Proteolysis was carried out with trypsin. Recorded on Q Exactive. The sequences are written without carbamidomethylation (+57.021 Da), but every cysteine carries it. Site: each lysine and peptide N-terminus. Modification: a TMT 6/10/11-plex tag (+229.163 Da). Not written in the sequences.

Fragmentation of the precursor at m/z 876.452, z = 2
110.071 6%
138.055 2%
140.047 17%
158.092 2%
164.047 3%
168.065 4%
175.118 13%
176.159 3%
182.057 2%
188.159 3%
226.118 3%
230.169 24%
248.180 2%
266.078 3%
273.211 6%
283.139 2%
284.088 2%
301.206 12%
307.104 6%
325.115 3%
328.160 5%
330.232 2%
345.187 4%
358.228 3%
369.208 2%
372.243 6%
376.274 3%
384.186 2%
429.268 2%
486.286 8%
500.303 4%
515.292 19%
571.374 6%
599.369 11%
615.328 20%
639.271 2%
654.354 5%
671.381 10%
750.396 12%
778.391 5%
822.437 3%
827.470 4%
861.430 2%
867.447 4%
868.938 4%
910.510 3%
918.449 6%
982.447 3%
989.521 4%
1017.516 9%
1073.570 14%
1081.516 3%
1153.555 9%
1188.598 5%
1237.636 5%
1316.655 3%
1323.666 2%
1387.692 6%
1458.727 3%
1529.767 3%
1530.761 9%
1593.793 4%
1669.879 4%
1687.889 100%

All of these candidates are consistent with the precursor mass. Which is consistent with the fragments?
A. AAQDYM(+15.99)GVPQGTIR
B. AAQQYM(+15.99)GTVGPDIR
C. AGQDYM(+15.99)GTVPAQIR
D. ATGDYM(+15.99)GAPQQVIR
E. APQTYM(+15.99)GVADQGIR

Answer: A

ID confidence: 99%
Assignments: y1+ = 175.118, y6+ = 671.381, y8+ = 827.470, b1+ = 301.206, b2+ = 372.243, b3+ = 500.303, b4+ = 615.328, b5+ = 778.391, b7+ = 982.447, b8+ = 1081.516, y1-NH3+ = 158.092, y6-NH3+ = 654.354, y9-CH4SO+ = 910.510, y10-CH4SO+ = 1073.570, y11-CH4SO+ = 1188.598, y12-CH4SO+ = 1316.655, y13-CH4SO+ = 1387.692, b6-CH4SO+ = 861.430, b7-CH4SO+ = 918.449, b8-CH4SO+ = 1017.516, a1+ = 273.211, a5+ = 750.396, precursor-H2O++ = 867.447, int PQG = 283.139, int PQGT = 384.186, whole tag = 230.169